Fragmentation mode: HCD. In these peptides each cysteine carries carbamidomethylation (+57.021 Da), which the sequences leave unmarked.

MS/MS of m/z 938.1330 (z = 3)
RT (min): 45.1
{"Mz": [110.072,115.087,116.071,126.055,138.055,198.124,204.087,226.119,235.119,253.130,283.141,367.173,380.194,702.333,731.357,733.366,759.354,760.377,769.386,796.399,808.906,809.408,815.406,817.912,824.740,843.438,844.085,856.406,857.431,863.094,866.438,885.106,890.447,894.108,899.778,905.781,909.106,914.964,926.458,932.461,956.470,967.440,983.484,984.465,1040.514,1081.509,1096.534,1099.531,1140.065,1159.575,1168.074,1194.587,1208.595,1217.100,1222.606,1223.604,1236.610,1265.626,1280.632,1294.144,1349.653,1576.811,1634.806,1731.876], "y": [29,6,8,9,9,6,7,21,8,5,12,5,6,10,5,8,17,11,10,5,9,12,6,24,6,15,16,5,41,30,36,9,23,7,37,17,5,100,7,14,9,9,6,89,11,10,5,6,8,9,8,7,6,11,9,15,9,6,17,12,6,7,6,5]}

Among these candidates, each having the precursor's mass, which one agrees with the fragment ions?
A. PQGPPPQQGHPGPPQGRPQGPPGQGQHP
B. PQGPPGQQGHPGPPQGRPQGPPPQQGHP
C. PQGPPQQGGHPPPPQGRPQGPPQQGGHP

Choice C, PQGPPQQGGHPPPPQGRPQGPPQQGGHP. b and y ion matches: 14 for A, 19 for B and 25 for C.

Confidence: confident
Labelled peaks:
116.07 → y1 +P
253.13 → y2 +H
367.17 → y4 +GG
1099.53 → y11
769.39 → y15^2
1634.81 → y16 +P
817.91 → y16^2
1731.88 → y17 +P
866.44 → y17^2
914.96 → y18^2 +P
983.48 → y19^2 +H
1040.51 → y21^2 +GG
1217.10 → y24^2 +PQQ
1265.63 → y25^2 +P
844.09 → y25^3
1294.14 → y26^2 +G
863.09 → y26^3
905.78 → y27^3 +Q
226.12 → b2 +PQ
283.14 → b3 +G
380.19 → b4 +P
733.37 → b7 +PQQ
984.47 → b10 +GGH
1081.51 → b11 +P
857.43 → b17^2
1159.58 → b23^2
1223.60 → b24^2 +Q
1280.63 → b26^2 +GG
235.12 → y2-H2O
1208.60 → y24-NH3^2
1349.65 → y27-NH3^2
967.44 → b10-NH3
198.12 → a2
956.47 → a10
932.46 → prec-NH3^3
110.07 → immonium H